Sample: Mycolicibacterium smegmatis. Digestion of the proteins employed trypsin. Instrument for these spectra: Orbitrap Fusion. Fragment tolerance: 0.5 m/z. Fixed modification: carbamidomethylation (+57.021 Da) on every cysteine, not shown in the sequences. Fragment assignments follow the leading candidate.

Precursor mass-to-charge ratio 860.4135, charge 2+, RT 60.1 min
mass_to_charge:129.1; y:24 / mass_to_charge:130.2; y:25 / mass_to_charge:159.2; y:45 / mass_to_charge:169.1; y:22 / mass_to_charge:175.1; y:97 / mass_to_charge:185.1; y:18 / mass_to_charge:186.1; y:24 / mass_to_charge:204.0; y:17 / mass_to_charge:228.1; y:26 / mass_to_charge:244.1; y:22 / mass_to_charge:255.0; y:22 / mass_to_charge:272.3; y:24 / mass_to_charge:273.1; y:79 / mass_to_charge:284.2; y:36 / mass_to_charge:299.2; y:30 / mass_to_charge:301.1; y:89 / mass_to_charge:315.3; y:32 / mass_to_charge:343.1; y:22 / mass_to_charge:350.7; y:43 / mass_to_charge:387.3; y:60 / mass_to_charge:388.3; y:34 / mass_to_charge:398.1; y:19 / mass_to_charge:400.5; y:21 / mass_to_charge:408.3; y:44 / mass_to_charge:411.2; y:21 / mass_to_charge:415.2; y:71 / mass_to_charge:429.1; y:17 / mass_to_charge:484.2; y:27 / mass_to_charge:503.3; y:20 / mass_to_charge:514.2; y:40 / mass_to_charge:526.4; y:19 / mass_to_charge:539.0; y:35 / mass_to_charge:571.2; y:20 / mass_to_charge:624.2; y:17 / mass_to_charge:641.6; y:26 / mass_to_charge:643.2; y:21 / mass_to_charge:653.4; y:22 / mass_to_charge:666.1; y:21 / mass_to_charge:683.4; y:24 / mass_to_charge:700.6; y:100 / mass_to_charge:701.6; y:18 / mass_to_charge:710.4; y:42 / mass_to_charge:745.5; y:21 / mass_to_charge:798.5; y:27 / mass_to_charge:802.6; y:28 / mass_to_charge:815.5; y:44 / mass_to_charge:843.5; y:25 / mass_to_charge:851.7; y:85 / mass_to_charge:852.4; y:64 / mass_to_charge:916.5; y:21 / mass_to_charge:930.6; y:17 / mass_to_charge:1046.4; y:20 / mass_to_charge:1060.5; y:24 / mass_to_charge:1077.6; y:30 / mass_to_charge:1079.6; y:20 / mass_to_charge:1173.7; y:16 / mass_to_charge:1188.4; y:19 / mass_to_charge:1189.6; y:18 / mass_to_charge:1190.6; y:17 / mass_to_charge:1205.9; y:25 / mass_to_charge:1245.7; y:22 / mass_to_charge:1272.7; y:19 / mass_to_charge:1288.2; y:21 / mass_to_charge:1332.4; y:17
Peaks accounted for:
175.1	y1 +R
388.3	y3 +GR
700.6	y7
350.7	y7^2
815.5	y8 +D
408.3	y8^2
930.6	y9 +D
1077.6	y10 +F
653.4	y12^2 +VE
710.4	y13^2 +N
301.1	b2 +NW
415.2	b3 +N
514.2	b4 +V
643.2	b5 +E
484.2	y4-NH3
683.4	y7-NH3
1060.5	y10-NH3
284.2	b2-NH3
398.1	b3-NH3
273.1	a2
387.3	a3
851.7	prec-H2O^2
159.2	imm W
701.6	y7 M+1
Ranked matches: {"NWNVEFDDAGAIGRR": "secure"}
Calculated monoisotopic mass: 1718.8125 Da; Matched intensity: 55%; Backbone bonds with an ion: 9 of 14; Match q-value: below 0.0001; Order taken from the database: N1-W2, A9-I12, G13-R14